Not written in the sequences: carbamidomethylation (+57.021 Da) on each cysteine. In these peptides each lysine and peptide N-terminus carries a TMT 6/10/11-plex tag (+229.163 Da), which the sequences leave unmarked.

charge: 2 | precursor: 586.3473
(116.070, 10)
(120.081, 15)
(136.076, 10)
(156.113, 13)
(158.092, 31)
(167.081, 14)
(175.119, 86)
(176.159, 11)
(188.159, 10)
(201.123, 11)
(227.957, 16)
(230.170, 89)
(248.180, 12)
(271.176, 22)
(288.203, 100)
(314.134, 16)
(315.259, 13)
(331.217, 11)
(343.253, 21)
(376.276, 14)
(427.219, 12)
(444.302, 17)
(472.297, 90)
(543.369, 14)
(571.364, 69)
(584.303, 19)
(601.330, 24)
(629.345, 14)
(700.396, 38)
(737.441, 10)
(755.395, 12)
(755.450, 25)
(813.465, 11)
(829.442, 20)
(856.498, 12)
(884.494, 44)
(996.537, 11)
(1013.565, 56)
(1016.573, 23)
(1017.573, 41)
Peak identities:
175.119	y1 +R
288.203	y2 +I
601.330	y5 +PSE
700.396	y6 +V
829.442	y7 +E
343.253	b1 +L
472.297	b2 +E
571.364	b3 +V
755.450	b5 +PS
884.494	b6 +E
158.092	y1-NH3
271.176	y2-NH3
584.303	y5-NH3
737.441	b5-H2O
315.259	a1
444.302	a2
543.369	a3
856.498	a6
314.134	internal-PSE
427.219	internal-PSEI
230.170	whole tag
Candidate: LEVPSEIR
Estimated probability: 99%
Chemical formula: C49[13C]4H91N12[15N]O16
Error: -0.9 ppm
Bond coverage: 6 of 7

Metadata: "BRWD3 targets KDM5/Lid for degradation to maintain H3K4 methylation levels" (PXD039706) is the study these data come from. Material from Drosophila melanogaster was analysed. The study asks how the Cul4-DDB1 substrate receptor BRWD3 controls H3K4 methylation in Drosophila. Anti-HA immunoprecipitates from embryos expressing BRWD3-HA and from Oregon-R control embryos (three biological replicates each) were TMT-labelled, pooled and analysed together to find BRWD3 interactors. Sample details: material: embryos; time: 18-24 h after egg laying; extract: anti-HA immunoprecipitation; mixed conditions: BRWD3-HA IP and Oregon-R control IP, 3 replicates each. The digestion used trypsin. The instrument was Orbitrap Fusion, and the fragmentation method was HCD.